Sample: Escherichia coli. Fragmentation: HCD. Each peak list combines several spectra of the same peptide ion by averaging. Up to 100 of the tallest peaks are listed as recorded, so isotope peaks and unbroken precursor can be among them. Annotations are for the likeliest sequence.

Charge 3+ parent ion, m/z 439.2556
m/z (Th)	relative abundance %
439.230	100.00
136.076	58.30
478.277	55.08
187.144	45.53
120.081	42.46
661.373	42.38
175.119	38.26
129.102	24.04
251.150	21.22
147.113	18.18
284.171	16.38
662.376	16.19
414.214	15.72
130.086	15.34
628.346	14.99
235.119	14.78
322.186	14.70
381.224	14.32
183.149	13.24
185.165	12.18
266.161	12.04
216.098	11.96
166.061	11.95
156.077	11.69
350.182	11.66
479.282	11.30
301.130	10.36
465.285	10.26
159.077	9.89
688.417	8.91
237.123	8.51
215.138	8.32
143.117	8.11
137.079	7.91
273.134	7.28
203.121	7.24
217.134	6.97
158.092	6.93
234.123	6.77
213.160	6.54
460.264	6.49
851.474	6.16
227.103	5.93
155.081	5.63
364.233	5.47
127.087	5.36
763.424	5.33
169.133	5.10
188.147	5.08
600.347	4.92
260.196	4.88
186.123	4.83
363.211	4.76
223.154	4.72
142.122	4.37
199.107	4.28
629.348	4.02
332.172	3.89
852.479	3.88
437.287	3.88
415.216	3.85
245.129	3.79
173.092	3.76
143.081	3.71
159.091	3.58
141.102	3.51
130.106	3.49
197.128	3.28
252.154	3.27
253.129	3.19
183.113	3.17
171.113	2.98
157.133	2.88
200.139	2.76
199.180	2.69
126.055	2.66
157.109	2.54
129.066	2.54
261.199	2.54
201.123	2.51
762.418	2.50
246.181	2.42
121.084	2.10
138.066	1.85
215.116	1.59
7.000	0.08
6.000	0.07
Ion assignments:
  147.11 y1 +K
  284.17 y2 +H
  381.22 y3 +P
  478.28 y4 +P
  688.42 y6 +PL
  851.47 y7 +Y
  215.14 b2 +TL
  465.29 b4 +IH
  628.35 b5 +Y
  129.10 y1-18
  130.09 y1-17
  266.16 y2-18
  363.21 y3-18
  460.26 y4-18
  197.13 b2-18
  187.14 a2
  437.29 a4
  600.35 a5
  332.17 internal-PPH
  364.23 internal-LIH
  414.21 internal-IHY
  136.08 imm Y
  130.11 y1-18 iso1
  137.08 imm Y iso1
  188.15 a2 iso1
  415.22 internal-IHY iso1
  479.28 y4 iso1
  629.35 b5 iso1
  852.48 y7 iso1
Proposed sequence: TLIHYPLPPHK - near certain
Mods: none | Calculated mass: 1314.7448 Da | Bond coverage: 7 of 10 | Order taken from the database: T1-L2, I3-H4, P6-L7